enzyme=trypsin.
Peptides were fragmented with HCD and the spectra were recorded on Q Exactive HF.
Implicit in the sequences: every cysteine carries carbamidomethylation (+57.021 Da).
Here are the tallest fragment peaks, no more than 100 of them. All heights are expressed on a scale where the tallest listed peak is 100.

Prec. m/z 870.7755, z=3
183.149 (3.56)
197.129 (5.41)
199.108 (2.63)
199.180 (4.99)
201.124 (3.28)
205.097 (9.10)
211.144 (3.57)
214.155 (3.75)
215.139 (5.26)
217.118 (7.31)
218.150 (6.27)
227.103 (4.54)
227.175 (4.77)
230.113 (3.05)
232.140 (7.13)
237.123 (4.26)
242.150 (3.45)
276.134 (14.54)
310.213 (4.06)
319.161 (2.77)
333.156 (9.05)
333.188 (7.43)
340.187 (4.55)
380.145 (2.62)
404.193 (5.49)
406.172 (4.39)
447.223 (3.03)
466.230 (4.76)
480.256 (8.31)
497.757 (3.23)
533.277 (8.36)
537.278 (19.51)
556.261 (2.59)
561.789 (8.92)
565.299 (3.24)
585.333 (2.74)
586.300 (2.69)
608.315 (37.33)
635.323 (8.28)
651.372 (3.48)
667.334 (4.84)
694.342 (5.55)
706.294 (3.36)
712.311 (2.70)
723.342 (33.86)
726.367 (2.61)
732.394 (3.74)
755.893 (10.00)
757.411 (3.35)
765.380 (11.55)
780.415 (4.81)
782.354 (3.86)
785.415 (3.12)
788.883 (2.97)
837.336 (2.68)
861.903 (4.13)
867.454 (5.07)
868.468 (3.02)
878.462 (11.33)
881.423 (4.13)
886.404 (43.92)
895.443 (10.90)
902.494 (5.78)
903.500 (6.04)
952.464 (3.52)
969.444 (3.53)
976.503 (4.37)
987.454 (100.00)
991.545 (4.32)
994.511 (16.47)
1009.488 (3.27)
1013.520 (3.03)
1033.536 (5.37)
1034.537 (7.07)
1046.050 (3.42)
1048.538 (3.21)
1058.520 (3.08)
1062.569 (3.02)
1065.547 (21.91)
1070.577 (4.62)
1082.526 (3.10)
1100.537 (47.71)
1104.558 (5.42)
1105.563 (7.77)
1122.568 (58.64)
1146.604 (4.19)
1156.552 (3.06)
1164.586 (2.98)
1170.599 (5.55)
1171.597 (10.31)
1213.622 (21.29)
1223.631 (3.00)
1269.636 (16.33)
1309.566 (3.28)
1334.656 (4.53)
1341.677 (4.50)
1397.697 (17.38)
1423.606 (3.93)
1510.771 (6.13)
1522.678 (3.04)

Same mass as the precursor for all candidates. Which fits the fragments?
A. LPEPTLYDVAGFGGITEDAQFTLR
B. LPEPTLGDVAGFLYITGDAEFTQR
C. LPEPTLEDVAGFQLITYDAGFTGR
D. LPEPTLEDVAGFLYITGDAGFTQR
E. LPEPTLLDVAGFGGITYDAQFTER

Answer: C (LPEPTLEDVAGFQLITYDAGFTGR).

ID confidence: high, 95%
Other possibilities: PLEPTLEDVAGFQLITYDAGFTGR [very low, 5%]
Fragment ions (top candidate):
mz,ion
183.149,a2
197.129,int TL-H2O
199.108,int PT
199.180,int LI-CO
205.097,int GF
211.144,b2
214.155,int QL-CO
215.139,int TL
227.103,int PE
227.175,int LI
232.140,y2
242.150,int QL
276.134,int FQ
333.156,int GFQ
333.188,y3
340.187,b3
380.145,int TYD
404.193,int AGFQ
480.256,y4
537.278,y5
556.261,int PTLED
608.315,y6
651.372,b6
667.334,int PEPTLE
723.342,y7
780.415,b7
886.404,y8
895.443,b8
969.444,y9-H2O
976.503,b9-H2O
987.454,y9
994.511,b9
1065.547,b10
1082.526,y10-H2O
1100.537,y10
1104.558,b11-H2O
1122.568,b11
1213.622,y11
1269.636,b12
1341.677,y12
1397.697,b13
1510.771,b14